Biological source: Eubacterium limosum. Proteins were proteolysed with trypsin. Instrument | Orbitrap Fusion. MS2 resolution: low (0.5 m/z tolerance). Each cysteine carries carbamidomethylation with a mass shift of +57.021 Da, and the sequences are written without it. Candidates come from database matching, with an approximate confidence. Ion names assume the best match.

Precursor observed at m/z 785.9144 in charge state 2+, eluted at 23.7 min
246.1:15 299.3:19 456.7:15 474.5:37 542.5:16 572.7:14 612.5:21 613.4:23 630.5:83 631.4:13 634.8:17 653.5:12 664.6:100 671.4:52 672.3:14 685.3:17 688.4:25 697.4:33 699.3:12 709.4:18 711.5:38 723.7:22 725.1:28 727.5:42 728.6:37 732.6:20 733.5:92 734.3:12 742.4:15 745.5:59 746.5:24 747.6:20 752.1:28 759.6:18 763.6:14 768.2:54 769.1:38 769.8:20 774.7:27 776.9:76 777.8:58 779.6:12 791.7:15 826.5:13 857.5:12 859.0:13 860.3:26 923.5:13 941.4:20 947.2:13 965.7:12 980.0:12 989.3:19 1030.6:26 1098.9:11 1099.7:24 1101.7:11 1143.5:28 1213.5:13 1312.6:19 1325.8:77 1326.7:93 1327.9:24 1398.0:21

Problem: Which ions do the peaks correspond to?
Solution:
| m/z | ion |
|---|---|
| 474.5 | y4 |
| 630.5 | y5 +R |
| 745.5 | y6 +D |
| 299.3 | b3 +VQA |
| 711.5 | b7 |
| 826.5 | b8 +D |
| 941.4 | b9 +D |
| 1325.8 | b12 +RVE |
| 612.5 | y5-H2O |
| 613.4 | y5-NH3 |
| 923.5 | b9-H2O |
| 727.5 | y6-H2O or y13-H2O 2+ |
| 776.9 | parent-H2O 2+ |
| 631.4 | y5 13C |
| 746.5 | y6 13C |

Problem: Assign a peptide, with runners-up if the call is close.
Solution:
* VQAIAVEDDRVEAR (very high)

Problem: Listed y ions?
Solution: y4, y5 and y6.